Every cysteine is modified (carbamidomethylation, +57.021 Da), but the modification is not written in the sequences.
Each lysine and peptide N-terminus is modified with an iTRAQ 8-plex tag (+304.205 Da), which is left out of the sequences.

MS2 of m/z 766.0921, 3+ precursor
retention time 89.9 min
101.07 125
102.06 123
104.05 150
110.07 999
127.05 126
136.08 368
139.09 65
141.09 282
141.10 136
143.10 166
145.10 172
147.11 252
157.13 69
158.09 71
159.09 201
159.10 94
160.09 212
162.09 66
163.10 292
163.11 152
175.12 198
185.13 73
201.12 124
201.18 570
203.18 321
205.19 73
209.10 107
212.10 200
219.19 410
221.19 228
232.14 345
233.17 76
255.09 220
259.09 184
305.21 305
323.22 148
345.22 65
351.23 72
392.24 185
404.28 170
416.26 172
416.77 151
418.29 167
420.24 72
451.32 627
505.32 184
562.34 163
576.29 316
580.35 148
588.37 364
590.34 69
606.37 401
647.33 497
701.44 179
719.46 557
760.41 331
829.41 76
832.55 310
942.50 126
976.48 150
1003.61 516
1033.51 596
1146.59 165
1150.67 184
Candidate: SITIIGGGFLGSELACALGR
Confidence: very high
Lower-ranked matches: none in contention
Mods: only the fixed ones
Elemental formula: C94[13C]7H170N27[15N]O30S
Calculated monoisotopic mass: 2295.2564 Da
Precursor error: -0.8 ppm
Share of listed intensity explained: 40%
Bonds covered: 16 of 19
Interpreted peaks:
1033.51 y10
719.46 b4
1003.61 b8
647.33 y6
606.37 b3
588.37 b3-H2O
232.14 y2
760.41 y7
576.29 y5
832.55 b5
175.12 y1
392.24 b1
1150.67 b9
505.32 b2
701.44 b4-H2O
416.26 y4
1146.59 y11
976.48 y9
102.06 Imm-E
158.09 y1-NH3
345.22 y3

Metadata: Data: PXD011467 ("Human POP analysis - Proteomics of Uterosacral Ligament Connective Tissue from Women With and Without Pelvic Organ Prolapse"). The sample was prepared from Homo sapiens. Sample details: material: uterosacral ligament connective tissue. Enzyme used for proteolysis: trypsin. The spectra were recorded on Q Exactive.